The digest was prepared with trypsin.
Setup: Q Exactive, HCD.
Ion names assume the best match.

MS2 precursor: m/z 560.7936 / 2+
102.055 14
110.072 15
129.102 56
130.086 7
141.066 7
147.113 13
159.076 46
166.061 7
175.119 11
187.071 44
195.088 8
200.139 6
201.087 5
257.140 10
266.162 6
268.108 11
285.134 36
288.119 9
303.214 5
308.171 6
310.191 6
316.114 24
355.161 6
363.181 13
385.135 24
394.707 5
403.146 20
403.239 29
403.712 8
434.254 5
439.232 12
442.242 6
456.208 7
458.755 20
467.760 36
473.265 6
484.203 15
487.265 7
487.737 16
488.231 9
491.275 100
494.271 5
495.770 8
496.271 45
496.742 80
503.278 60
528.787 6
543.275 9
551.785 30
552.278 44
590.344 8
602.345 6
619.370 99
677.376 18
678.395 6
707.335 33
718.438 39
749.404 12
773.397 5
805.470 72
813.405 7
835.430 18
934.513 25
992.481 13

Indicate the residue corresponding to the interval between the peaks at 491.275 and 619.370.
Gap of 128.095 observed, consistent with residue mass 128.095 for lysine (K).

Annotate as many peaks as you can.
y1+ +K (147.113), y2+ +R (303.214), y3+ +M (434.254), y4+ +G (491.275), y5+ +K (619.370), y5++ (310.191), y6+ +V (718.438), y7+ +S (805.470), y7++ (403.239), y8+ +E (934.513), y8++ (467.760), y9++ +A (503.278), b2+ +N[Deamidated]A (187.071), b3+ +E (316.114), b4+ +S (403.146), b9++ (487.737), y1-H2O+ (129.102), y1-NH3+ (130.086), y4-H2O+ (473.265), y5-NH3+ (602.345), y8-H2O++ (458.755), y9-H2O++ (494.271), b4-H2O+ (385.135), b5-H2O+ (484.203), a2+ (159.076), a3+ (288.119), parent-H2O++ (551.785), parent-NH3++ (552.278), AE internal (201.087), imm. E (102.055)

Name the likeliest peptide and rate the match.
N[Deamidated]AESVKGMRK - confident, 99%

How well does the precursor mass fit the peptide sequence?
Using the theoretical m/z of 560.7926, one obtains an error of +1.8 ppm.

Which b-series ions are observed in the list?
b2, b3, b4 and b9.

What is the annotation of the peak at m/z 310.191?
m/z 310.191: y5++, the last 5 residues (KGMRK), charge 2+.